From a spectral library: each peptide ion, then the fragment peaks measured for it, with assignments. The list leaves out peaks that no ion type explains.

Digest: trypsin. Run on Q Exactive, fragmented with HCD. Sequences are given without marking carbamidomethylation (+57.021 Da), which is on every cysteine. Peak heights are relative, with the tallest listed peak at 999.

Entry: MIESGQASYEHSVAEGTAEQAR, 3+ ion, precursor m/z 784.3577
ion at 136.076, 25 = immonium Y
ion at 175.120, 20 = y1
ion at 186.089, 21 = internal GQ
ion at 215.138, 17 = internal IE-CO
ion at 217.137, 999 = a2
ion at 243.135, 27 = internal IE
ion at 245.132, 282 = b2
ion at 267.110, 14 = internal EH
ion at 273.119, 52 = internal SGQ
ion at 374.175, 54 = b3
ion at 374.216, 71 = y3
ion at 503.256, 28 = y4
ion at 574.297, 29 = y5
ion at 619.299, 25 = y12-H2O²⁺
ion at 628.304, 74 = y12²⁺
ion at 732.364, 267 = y7
ion at 774.345, 27 = y14²⁺
ion at 817.874, 85 = y15²⁺
ion at 844.390, 22 = y8-NH3
ion at 853.395, 130 = y16²⁺
ion at 861.407, 152 = y8
ion at 908.917, 26 = y17-NH3²⁺
ion at 932.444, 334 = y9
ion at 945.933, 181 = y18²⁺
ion at 980.450, 59 = y19-H2O²⁺
ion at 980.946, 92 = y19-NH3²⁺
ion at 1031.519, 120 = y10
ion at 1045.468, 276 = y20-NH3²⁺
ion at 1053.975, 338 = y20²⁺
ion at 1110.507, 29 = y21²⁺
ion at 1118.541, 286 = y11
ion at 1255.606, 147 = y12
ion at 1384.652, 76 = y13
ion at 1547.691, 48 = y14
ion at 1634.740, 28 = y15
Reliability: confident

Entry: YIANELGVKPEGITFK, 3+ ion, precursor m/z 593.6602
ion at 120.082, 65 = immonium F
ion at 129.103, 175 = y1-H2O
ion at 130.087, 49 = y1-NH3
ion at 136.076, 981 = immonium Y
ion at 147.114, 98 = y1
ion at 186.088, 122 = internal AN
ion at 244.094, 48 = internal NE
ion at 249.161, 983 = a2
ion at 277.156, 146 = b2
ion at 294.183, 93 = y2
ion at 315.132, 193 = internal ANE
ion at 357.178, 33 = internal NEL
ion at 395.230, 110 = y3
ion at 460.268, 46 = y8²⁺
ion at 462.233, 57 = b4
ion at 565.334, 71 = y5
ion at 650.370, 43 = y12-H2O²⁺
ion at 659.374, 81 = y12²⁺
ion at 716.398, 141 = y13²⁺
ion at 742.912, 46 = y14-H2O²⁺
ion at 743.409, 60 = b14²⁺
ion at 751.917, 999 = y14²⁺
ion at 791.433, 495 = y7
ion at 808.460, 139 = y15²⁺
ion at 901.511, 21 = y8-H2O
ion at 919.525, 229 = y8
ion at 1018.596, 53 = y9
ion at 1075.619, 270 = y10
ion at 1188.700, 84 = y11
Reliability: confident

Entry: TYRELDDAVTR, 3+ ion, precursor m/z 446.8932
ion at 136.076, 356 = immonium Y
ion at 175.119, 736 = y1
ion at 237.124, 497 = a2
ion at 259.141, 121 = y2-NH3
ion at 276.167, 885 = y2
ion at 375.234, 999 = y3
ion at 514.265, 128 = internal RELD
ion at 537.779, 385 = y9²⁺
ion at 550.261, 117 = b4
ion at 561.303, 652 = y5
ion at 562.299, 150 = internal YREL
ion at 619.314, 444 = y10²⁺
ion at 676.325, 285 = y6
ion at 778.382, 638 = b6
ion at 893.402, 550 = b7
ion at 946.408, 268 = b8-H2O
ion at 964.445, 281 = b8
Reliability: confident

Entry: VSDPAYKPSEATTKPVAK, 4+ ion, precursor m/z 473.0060
ion at 129.103, 309 = y1-H2O
ion at 130.086, 34 = y1-NH3
ion at 136.076, 41 = immonium Y
ion at 147.113, 89 = y1
ion at 159.113, 89 = y3²⁺
ion at 169.098, 124 = b2-H2O
ion at 175.072, 58 = internal SD-CO
ion at 187.108, 39 = b2
ion at 203.067, 96 = internal SD
ion at 213.088, 24 = internal DP
ion at 218.151, 38 = y2
ion at 230.150, 30 = internal TK
ion at 284.126, 89 = b3-H2O
ion at 292.166, 94 = internal YK
ion at 332.162, 84 = internal PAY
ion at 385.173, 28 = internal PSEA
ion at 408.255, 106 = y8²⁺
ion at 414.273, 155 = y4
ion at 460.255, 91 = internal PAYK
ion at 529.965, 999 = y15³⁺
ion at 542.370, 39 = y5
ion at 555.816, 43 = y11-H2O²⁺
ion at 564.822, 231 = y11²⁺
ion at 597.321, 94 = y17³⁺
ion at 597.652, 129 = y17³⁺ M+1
ion at 628.865, 41 = y12²⁺
ion at 643.415, 38 = y6
ion at 710.403, 116 = y13²⁺
ion at 744.463, 47 = y7
ion at 745.919, 132 = y14²⁺
ion at 794.445, 200 = y15²⁺
ion at 815.499, 46 = y8
ion at 1128.639, 207 = y11
Reliability: confident

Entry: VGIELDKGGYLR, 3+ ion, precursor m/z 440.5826
ion at 129.103, 337 = a2
ion at 136.076, 125 = immonium Y
ion at 143.118, 324 = internal GI-CO
ion at 157.098, 80 = b2
ion at 171.113, 235 = internal GI
ion at 175.119, 302 = y1
ion at 215.140, 229 = internal IE-CO
ion at 243.135, 138 = internal IE
ion at 244.129, 45 = internal DK
ion at 300.156, 203 = internal GIE
ion at 347.206, 72 = y6²⁺
ion at 404.720, 149 = y7²⁺
ion at 451.269, 62 = y3
ion at 461.263, 259 = y8²⁺
ion at 508.294, 134 = y4
ion at 516.777, 432 = b10²⁺
ion at 525.785, 466 = y9²⁺
ion at 565.311, 727 = y5
ion at 582.324, 203 = y10²⁺
ion at 602.327, 46 = y11-NH3²⁺
ion at 610.838, 999 = y11²⁺
ion at 693.410, 420 = y6
ion at 808.434, 481 = y7
ion at 921.524, 222 = y8
ion at 1050.558, 201 = y9
Reliability: confident